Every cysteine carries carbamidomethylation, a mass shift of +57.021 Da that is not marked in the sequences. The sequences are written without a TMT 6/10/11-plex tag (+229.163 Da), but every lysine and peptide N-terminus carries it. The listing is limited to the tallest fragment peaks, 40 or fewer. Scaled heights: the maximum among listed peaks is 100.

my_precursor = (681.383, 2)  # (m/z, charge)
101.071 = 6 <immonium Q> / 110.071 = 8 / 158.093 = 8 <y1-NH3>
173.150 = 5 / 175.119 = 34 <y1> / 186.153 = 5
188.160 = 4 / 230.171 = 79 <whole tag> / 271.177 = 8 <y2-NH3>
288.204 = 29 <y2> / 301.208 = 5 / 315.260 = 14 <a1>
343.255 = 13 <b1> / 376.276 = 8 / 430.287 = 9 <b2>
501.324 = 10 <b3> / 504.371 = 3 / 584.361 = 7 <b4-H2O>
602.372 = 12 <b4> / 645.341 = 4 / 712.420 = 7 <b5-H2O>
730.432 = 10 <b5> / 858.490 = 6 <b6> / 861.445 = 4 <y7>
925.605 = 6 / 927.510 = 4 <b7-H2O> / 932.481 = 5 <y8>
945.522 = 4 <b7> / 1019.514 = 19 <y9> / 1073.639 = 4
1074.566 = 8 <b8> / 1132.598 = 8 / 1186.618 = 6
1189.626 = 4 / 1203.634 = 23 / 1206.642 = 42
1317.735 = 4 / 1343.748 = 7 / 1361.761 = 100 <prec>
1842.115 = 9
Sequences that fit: {"LSATQQSELR": 0.99}
PTMs: only the fixed ones | Molecular formula: C54[13C]4H101N16[15N]O20 | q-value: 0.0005 | Precursor neutral mass: 1360.751 Da | Stretches of unproven order: none

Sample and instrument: Sample from Homo sapiens. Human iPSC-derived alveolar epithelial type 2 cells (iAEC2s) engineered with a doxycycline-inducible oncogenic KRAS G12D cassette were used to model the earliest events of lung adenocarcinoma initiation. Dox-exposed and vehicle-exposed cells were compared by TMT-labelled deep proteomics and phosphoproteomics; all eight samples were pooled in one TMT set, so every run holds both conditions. Sample conditions: strain: iPSC line with NKX2-1 GFP and SFTPC tdTomato reporters; material: iPSC-derived alveolar epithelial type 2 cells; genotype: doxycycline-inducible KRAS G12D in AAVS1; extract: whole proteome; tmt mix: doxycycline vs vehicle. Cleavage enzyme: trypsin. The spectra were recorded on Q Exactive HF-X. Multiply charged fragments may be listed at their singly charged m/z, since the data were charge-deconvoluted.